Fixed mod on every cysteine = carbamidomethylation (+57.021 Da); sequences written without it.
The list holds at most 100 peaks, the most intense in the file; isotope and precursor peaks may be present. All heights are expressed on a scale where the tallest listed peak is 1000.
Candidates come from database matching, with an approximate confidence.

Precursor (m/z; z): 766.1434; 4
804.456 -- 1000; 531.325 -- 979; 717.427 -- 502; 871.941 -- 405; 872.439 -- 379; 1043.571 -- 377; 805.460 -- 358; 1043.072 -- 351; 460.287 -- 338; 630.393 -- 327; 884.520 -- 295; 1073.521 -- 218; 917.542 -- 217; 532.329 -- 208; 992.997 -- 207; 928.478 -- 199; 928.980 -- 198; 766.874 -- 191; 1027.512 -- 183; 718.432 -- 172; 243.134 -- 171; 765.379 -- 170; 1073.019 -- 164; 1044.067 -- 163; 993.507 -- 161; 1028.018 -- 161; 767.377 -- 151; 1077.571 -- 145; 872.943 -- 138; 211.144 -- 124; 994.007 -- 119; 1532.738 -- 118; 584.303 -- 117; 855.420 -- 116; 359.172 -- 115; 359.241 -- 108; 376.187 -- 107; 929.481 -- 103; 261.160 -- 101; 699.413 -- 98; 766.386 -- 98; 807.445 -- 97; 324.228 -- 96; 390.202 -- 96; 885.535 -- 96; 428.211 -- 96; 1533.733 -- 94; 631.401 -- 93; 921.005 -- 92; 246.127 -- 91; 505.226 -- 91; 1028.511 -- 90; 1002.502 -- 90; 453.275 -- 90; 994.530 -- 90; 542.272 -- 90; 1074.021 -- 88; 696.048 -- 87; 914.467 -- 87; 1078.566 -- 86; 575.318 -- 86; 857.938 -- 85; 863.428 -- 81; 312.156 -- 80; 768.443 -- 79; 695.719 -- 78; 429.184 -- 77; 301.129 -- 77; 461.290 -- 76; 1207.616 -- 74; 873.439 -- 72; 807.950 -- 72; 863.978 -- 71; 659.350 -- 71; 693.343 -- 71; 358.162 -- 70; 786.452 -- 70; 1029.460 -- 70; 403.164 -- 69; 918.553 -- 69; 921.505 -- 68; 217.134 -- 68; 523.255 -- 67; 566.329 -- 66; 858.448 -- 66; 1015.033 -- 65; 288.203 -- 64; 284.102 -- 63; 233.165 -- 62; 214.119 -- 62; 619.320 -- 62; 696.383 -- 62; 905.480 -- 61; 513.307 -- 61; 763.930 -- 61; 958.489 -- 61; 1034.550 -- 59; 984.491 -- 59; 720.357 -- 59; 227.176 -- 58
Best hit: WNQLKDEDKDLFPLLECLSSVATALR
Estimated confidence: very high, 99%
Modified residues: only the fixed ones; Chemical formula: C136H217N35O43S; Explained intensity: 63%; Protein's organism: Nematostella vectensis
Marked peaks: 211.144 [int(PL)], 227.176 [int(LL)], 233.165 [int(LF-CO)], 243.134 [int(LE)], 261.160 [int(LF)], 284.102 [b2-NH3+], 288.203 [y2+], 301.129 [b2+], 324.228 [int(PLL)], 359.241 [y3+], 376.187 [int(DLF)], 403.164 [int(LEC)], 429.184 [b3+], 460.287 [y4+], 461.290 [y4+ M+1], 531.325 [y5+], 532.329 [y5+ M+1], 542.272 [b4+], 619.320 [b15+++], 630.393 [y6+], 631.401 [y6+ M+1], 693.343 [b11++], 699.413 [y7-H2O+], 717.427 [y7+], 718.432 [y7+ M+1], 786.452 [y8-H2O+], 804.456 [y8+], 805.460 [y8+ M+1], 863.428 [b14-NH3++], 871.941 [b14++], 872.439 [b14++ M+1], 872.943 [b14++ M+2], 873.439 [b14++ M+3], 917.542 [y9+], 918.553 [y9+ M+1], 928.478 [b15++], 928.980 [b15++ M+1], 929.481 [b15++ M+2], 984.491 [b16-NH3++], 992.997 [b16++], 993.507 [b16++ M+1], 994.007 [b16++ M+2], 1029.460 [b8+], 1073.019 [b17++], 1073.521 [b17++ M+1], 1074.021 [b17++ M+2], 1077.571 [y10+], 1078.566 [y10+ M+1], 1532.738 [b12+], 1533.733 [b12+ M+1]

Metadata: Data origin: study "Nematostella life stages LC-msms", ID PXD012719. Source organism: Nematostella vectensis. Protease for the digest: trypsin. Recorded with HCD fragmentation (instrument: Q Exactive).